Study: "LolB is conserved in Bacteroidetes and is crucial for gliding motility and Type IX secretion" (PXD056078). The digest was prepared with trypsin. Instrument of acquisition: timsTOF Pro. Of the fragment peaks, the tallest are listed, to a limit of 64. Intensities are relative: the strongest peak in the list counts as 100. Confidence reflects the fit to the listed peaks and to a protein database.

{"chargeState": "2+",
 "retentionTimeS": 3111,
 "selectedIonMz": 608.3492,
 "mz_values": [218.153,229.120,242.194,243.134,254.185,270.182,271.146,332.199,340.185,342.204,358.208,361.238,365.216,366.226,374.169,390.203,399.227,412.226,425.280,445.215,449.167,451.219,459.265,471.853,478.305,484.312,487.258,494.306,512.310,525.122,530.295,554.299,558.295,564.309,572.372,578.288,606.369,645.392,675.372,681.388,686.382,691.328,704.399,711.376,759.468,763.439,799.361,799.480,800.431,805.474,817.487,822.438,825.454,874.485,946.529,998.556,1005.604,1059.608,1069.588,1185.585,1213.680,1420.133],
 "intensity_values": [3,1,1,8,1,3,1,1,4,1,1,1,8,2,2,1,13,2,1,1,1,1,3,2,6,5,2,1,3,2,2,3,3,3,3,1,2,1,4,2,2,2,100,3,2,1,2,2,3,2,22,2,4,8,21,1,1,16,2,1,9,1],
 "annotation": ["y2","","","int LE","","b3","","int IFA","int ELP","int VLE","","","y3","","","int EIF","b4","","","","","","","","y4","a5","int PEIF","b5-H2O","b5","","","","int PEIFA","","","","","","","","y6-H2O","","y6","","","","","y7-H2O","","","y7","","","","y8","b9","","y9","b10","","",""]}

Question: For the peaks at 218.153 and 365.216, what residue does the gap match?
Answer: Here the gap is 147.063, a match for phenylalanine (F) with its residue mass of 147.068.

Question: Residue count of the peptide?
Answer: 11 amino acid residues.

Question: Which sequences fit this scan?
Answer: GVLELPEIFAK
Posterior probability: 0.99
Runners-up: -

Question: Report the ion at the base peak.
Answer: mz=704.399; ion=y6; description=the last 6 residues (PEIFAK), charge 1+